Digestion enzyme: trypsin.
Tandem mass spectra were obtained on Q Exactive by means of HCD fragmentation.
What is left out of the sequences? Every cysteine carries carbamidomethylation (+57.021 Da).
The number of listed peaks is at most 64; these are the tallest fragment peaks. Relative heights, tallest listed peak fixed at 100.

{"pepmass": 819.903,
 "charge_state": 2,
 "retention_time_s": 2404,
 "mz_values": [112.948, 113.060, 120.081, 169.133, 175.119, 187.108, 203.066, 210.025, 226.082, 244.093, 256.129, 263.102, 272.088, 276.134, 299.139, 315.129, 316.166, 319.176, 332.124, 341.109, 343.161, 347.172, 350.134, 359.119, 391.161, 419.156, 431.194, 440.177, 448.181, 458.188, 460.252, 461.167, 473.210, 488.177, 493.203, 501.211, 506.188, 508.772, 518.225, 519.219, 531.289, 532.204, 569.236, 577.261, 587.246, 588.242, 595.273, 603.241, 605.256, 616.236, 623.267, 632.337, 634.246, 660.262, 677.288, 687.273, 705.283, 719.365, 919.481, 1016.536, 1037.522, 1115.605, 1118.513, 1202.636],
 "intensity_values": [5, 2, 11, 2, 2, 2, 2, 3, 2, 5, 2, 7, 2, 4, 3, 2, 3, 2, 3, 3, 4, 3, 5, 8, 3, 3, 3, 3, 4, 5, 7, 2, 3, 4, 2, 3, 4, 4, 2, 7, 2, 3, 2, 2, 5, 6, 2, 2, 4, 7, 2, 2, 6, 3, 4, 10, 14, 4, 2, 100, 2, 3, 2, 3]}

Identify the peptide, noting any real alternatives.
1. FDSSSVPVTSTAPTSR (prob. 99%)

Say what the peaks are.
175.119 y1, 460.252 y4, 531.289 y5, 632.337 y6, 719.365 y7, 919.481 y9, 1016.536 y10, 508.772 y10²⁺, 1115.605 y11, 1202.636 y12, 263.102 b2, 350.134 b3, 623.267 b6, 332.124 b3-H2O, 419.156 b4-H2O, 506.188 b5-H2O, 605.256 b6-H2O, 595.273 a6, 187.108 int SV, 203.066 int DS, 120.081 imm. F

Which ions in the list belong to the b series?
b2, b3 and b6.

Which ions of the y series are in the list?
y1, y4, y5, y6, y7, y9, y10, y11 and y12.

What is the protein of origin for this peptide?
ENTH domain-containing protein (PLOB_00038633, A0ABN8P7K5), residues 179 to 194.

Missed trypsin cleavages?
Zero.